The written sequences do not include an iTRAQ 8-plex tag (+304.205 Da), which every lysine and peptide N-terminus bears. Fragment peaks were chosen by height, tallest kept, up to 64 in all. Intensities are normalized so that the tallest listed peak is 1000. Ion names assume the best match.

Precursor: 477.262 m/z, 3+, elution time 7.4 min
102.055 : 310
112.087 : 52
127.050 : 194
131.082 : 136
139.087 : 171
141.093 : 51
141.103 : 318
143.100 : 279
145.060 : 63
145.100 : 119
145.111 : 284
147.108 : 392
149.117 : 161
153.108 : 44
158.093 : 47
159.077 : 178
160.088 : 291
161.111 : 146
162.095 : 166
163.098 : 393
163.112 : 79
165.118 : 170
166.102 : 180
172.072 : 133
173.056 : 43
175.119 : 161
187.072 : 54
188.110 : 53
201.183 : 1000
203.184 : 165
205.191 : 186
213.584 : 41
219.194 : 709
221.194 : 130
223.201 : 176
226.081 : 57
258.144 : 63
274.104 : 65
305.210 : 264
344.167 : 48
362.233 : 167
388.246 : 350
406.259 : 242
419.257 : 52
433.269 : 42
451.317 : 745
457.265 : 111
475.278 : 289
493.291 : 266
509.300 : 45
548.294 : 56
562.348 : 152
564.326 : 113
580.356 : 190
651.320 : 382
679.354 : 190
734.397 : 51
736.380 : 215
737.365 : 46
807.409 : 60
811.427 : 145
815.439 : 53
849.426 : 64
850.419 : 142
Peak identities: y1 at 451.317, y2 at 580.356, b1 at 406.259, b2 at 493.291, b3 at 564.326, b4 at 679.354, b5 at 736.380, b6 at 850.419, y2-H2O at 562.348, y4-NH3 at 734.397, y5-NH3 at 849.426, b2-H2O at 475.278, int(SAD) at 274.104, immonium E at 102.055, whole tag at 305.210
Peptide call: TSADGNEK
Probability: 0.99
Other contenders: -
Formula: C45[13C]14H100N16[15N]2O22 | Explained intensity: 28% | Bonds covered: 7 of 7 | Precursor neutral mass: 1428.764 Da

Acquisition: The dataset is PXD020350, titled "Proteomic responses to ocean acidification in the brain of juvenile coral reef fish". This one is from Acanthochromis polyacanthus. Experimental condition: material: whole brain; time: juvenile, 5 weeks old; extract: protein, tryptic peptides, SCX fractionated; mixed channels: control and elevated CO2 (short-term, long-term, inter-generational) for sensitive and tolerant parental phenotypes. Proteolytic enzyme: trypsin. MS instrument: Q Exactive HF.